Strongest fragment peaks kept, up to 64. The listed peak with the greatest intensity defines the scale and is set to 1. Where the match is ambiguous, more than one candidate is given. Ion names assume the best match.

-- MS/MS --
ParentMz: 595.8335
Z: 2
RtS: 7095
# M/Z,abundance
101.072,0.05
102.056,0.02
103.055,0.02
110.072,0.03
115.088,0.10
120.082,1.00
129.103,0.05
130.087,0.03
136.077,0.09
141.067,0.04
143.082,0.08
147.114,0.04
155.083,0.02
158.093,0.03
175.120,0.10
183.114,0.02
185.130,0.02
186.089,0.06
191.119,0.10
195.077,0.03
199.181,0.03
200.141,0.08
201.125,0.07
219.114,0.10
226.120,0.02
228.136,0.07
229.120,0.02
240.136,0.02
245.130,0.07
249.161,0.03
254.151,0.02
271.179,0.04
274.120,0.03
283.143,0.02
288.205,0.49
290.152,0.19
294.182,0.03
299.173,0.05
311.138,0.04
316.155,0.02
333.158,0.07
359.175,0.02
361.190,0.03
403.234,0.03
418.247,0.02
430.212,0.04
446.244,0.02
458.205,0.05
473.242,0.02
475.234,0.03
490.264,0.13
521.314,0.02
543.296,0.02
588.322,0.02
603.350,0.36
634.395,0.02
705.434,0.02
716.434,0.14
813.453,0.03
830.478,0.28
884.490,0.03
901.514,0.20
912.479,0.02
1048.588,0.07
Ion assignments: 175.120 [y1] | 288.205 [y2] | 403.234 [y3] | 490.264 [y4] | 603.350 [y5] | 716.434 [y6] | 830.478 [y7] | 901.514 [y8] | 1048.588 [y9] | 143.082 [b2] | 290.152 [b3] | 361.190 [b4] | 475.234 [b5] | 588.322 [b6] | 158.093 [y1-NH3] | 271.179 [y2-NH3] | 473.242 [y4-NH3] | 813.453 [y7-NH3] | 884.490 [y8-NH3] | 458.205 [b5-NH3] | 115.088 [a2] | 183.114 [internal IS-H2O] | 186.089 [internal AN] | 191.119 [internal AF-CO] | 200.141 [internal NI-CO] | 201.125 [internal IS] | 219.114 [internal AF] | 228.136 [internal NI] | 229.120 [internal DL] | 299.173 [internal ANI] | 316.155 [internal ISD] | 333.158 [internal FAN] | 446.244 [internal FANI] | 120.082 [immonium F]
Top hit: AAFANIISDLR (prob. 0.99)
Elemental formula: C53H87N15O16
Monoisotopic mass: 1189.6455 Da
Precursor mass error: +5.8 ppm
Bond coverage: 9 of 10
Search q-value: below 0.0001
Order taken from the database: none

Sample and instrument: The sample is from Candida albicans. Experimental condition: material: isolated mitochondria; extract: FASP trypsin digest. Proteins were cut into peptides with trypsin. For these measurements the instrument was LTQ Orbitrap Elite and fragmentation was done by HCD.